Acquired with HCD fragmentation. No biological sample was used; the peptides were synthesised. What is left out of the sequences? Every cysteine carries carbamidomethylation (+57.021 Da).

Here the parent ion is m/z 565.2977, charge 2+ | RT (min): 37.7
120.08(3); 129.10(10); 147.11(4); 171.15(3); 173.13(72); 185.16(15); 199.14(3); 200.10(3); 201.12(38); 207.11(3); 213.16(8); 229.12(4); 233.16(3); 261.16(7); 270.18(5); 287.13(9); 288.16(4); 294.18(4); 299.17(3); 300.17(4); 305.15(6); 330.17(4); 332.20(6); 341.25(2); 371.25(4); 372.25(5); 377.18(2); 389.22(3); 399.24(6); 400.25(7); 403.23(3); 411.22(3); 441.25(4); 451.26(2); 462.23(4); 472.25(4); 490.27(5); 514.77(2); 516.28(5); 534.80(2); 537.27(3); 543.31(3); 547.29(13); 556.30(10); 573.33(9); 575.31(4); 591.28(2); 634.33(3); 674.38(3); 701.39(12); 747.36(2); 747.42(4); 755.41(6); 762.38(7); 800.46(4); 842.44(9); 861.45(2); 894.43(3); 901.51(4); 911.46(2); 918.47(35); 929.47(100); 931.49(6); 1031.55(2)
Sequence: TVSSSNLFFK (prob. 99%)
Molecular formula: C52H80N12O16
Bonds covered: 7 of 9
Stretches of unproven order: S5-L7
Fragment assignments: 120.08: F immonium, 129.10: y_1-H2O, 147.11: y_1, 173.13: a_2, 201.12: b_2, 233.16: int. LF-CO, 261.16: int. LF, 288.16: b_3, 294.18: y_2, 441.25: y_3, 462.23: int. SNLF, 514.77: y_9^2, 556.30: precursor-H2O^2, 755.41: y_6, 842.44: y_7, 911.46: y_8-H2O, 929.47: y_8
Likely co-fragmented peptide: LDTVQGILDR/2 at m/z 565.31, with 229.12: b_2, 330.17: b_3, 403.23: y_3, 573.33: y_5, 701.39: y_6, 800.46: y_7, 901.51: y_8